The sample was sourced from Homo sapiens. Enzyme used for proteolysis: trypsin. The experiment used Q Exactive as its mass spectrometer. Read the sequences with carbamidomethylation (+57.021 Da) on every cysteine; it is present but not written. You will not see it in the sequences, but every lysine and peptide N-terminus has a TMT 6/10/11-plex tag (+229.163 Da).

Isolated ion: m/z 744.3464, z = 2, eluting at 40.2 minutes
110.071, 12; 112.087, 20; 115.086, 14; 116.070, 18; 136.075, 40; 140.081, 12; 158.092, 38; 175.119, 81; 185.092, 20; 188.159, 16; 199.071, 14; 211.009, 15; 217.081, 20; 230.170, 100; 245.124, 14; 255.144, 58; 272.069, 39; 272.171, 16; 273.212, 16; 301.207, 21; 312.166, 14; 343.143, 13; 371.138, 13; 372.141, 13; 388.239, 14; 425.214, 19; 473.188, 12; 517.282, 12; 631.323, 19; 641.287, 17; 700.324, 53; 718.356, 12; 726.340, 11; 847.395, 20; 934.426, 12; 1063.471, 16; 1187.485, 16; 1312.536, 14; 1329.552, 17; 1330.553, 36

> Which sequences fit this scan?
1. ASENSESEYSR: 99%

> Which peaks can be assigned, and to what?
imm. R-NH3 112.09
imm. Y 136.08
y1-NH3 158.09
y1 175.12
tag ion 230.17
y2-NH3 245.12
a1 273.21
b1 301.21
b2 388.24
y3 425.21
b3 517.28
b4 631.32
y5 641.29
b5 718.36
b6 847.40
b7 934.43
b8 1063.47
y10 1187.49

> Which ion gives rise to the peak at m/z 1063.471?
At m/z 1063.471 the ion is b8, which denotes the first 8 residues (ASENSESE), charge 1+.

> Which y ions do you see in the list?
y1, y3, y5 and y10.

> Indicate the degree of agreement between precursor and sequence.
Expected m/z 744.3442; deviation +2.9 ppm.

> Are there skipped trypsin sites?
Count: 0.